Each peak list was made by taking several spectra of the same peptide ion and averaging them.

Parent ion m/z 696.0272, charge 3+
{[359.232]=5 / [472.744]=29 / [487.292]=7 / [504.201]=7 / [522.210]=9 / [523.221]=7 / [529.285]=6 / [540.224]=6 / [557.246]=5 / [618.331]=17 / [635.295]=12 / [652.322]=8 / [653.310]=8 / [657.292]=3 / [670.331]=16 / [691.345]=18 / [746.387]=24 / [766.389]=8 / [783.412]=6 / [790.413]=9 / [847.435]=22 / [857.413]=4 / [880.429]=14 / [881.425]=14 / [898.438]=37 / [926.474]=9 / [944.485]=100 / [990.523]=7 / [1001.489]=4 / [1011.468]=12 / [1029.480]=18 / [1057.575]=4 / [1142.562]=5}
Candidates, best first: {"QPETTLLDMLPTQMQAIR": "firm"}
PTMs: none; Elemental formula: C89H152N24O29S2; Explained intensity: 84%; Cleavages seen: 11 of 17
Peak labels: y3 (359.23); y4 (487.29); y5 (618.33); y6 (746.39); y7 (847.44); y8 (944.49); y8 2+ (472.74); y9 (1057.58); y9 2+ (529.29); y11 2+ (652.32); b5 (557.25); b6 (670.33); b7 (783.41); b8 (898.44); b9 (1029.48); b10 (1142.56); y8-H2O (926.47); b5-NH3 (540.22); b6-NH3 (653.31); b7-NH3 (766.39); b8-H2O (880.43); b9-H2O (1011.47); a9 (1001.49); internal PTQMQA (657.29); b8-H2O isotope (881.43)

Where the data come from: Species: Zea mays. The peptide ions were fragmented by CID.